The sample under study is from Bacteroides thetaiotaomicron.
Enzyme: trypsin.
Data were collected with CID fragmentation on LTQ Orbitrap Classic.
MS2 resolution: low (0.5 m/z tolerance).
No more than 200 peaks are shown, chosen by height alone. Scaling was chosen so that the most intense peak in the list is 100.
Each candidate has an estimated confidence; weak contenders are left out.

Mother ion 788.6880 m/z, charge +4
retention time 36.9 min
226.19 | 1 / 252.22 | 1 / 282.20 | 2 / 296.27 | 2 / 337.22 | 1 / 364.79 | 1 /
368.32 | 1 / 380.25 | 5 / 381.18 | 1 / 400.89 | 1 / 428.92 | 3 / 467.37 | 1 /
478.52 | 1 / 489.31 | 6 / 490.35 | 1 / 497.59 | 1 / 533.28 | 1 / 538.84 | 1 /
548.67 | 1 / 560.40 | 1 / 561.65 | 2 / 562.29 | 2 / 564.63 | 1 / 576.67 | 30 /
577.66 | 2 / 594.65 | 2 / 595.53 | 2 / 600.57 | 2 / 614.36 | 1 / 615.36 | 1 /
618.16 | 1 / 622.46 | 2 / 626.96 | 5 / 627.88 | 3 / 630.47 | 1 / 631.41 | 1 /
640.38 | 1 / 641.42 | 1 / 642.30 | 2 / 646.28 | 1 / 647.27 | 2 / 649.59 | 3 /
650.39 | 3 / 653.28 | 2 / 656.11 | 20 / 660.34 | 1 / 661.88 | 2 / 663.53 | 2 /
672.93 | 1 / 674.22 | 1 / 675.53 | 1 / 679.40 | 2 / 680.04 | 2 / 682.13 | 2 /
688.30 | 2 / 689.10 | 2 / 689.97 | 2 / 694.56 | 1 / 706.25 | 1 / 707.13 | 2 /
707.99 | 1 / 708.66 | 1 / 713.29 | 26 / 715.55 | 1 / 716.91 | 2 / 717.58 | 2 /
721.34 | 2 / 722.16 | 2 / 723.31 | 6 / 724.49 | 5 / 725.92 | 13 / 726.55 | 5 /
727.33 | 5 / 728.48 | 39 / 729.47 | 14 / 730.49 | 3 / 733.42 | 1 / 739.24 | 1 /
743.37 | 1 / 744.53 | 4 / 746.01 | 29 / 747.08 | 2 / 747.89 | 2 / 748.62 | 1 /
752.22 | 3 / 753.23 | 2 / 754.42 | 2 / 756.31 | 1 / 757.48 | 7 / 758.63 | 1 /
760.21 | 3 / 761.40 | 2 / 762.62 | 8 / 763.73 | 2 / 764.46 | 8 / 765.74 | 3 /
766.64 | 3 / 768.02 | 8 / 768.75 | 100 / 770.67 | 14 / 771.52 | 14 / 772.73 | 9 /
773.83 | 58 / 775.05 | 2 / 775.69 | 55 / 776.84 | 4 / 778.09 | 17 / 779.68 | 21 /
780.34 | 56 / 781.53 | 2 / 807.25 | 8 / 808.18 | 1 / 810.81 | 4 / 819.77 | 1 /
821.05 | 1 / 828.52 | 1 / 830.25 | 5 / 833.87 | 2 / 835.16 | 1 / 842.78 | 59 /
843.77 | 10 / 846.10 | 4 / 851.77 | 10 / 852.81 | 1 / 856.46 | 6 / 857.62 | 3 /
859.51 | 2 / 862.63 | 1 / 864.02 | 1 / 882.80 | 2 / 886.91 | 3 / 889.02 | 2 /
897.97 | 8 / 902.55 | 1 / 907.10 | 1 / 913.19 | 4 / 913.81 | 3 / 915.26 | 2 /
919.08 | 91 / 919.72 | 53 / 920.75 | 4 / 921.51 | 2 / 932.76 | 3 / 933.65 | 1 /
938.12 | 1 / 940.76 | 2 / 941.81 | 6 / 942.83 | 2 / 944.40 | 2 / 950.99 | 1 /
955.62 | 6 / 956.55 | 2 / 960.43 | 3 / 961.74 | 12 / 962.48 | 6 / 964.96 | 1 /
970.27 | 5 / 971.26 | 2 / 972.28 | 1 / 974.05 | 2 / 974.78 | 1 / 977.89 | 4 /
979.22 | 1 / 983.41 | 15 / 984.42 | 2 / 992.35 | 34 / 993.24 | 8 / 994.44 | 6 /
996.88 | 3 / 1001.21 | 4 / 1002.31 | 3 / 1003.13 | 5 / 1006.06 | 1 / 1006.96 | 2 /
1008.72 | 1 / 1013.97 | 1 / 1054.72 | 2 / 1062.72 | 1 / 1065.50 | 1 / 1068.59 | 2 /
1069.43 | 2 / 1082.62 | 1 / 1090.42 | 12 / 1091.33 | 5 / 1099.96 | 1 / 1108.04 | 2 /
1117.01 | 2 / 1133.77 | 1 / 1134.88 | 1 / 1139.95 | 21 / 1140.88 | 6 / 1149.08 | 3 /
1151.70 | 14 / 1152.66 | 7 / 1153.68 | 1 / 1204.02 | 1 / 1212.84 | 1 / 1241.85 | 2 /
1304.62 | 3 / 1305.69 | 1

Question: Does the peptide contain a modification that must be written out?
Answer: Yes, the peptide has oxidation on M11.

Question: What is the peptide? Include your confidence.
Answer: TAPKPAVVRPM[+15.9949]PNSPAAPTTPVVKPAAPSTGK - very high, 99%

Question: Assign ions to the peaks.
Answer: b(4)-H2O (380.25) | b(4)-H2O isotope (381.18) | y(5) (489.31) | y(5) isotope (490.35) | y(12)++ (576.67) | y(15)++ (725.92) | y(8) (728.48) | y(8) isotope (729.47) | b(8) (764.46) | b(15)++ (780.34) | b(17)++ (851.77) | y(9) (856.46) | y(9) isotope (857.62) | y(28)+++ (919.08) | y(10) (955.62) | y(10) isotope (956.55) | y(29)+++ (961.74) | y(11) (1054.72) | y(12) (1151.70) | y(12) isotope (1152.66)